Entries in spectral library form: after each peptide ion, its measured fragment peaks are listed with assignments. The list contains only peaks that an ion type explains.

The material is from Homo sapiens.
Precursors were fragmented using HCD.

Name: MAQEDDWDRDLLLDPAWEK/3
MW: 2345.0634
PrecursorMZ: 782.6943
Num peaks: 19
169.098 10 internal PA
175.090 23 a2
199.181 10 internal LL-CO
201.123 10 internal DL-CO
203.085 13 b2
227.175 12 internal LL
229.118 15 internal DL
258.145 8 y2-H2O
462.235 10 y3
484.224 11 internal PAWE
630.324 100 y5
745.355 14 y6
858.439 17 y7
886.441 10 y14^2+
943.946 9 y15^2+
1008.475 14 y16^2+
1063.991 13 y17-NH3^2+
1072.516 11 y17^2+
1108.019 11 y18^2+
How sure: high

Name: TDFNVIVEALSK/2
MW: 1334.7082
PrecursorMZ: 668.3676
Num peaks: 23
189.087 9 a2
201.124 11 internal LS
217.081 22 b2
229.118 7 internal VE
234.145 9 y2
262.119 20 internal FN
347.228 7 y3
361.185 8 internal FNV
364.150 7 b3
413.239 8 internal IVEA
418.267 12 y4
461.167 10 b4-NH3
478.195 16 b4
547.309 16 y5
549.267 5 a5
560.234 10 b5-NH3
577.263 18 b5
646.377 41 y6
759.460 100 y7
858.530 30 y8
972.571 32 y9
1102.621 6 y10-NH3
1119.639 20 y10
How sure: high

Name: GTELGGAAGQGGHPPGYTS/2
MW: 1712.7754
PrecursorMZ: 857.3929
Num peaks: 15
141.066 19 b2-H2O
155.080 7 internal PG
159.077 11 b2
270.108 39 b3-H2O
288.119 19 b3
299.169 10 internal LGGA
568.273 12 b7-H2O
621.288 100 y6
872.391 21 y9
983.421 8 y10-NH3
1057.467 46 y11
1128.507 41 y12
1199.543 13 y13
1256.567 22 y14
1313.588 55 y15
How sure: high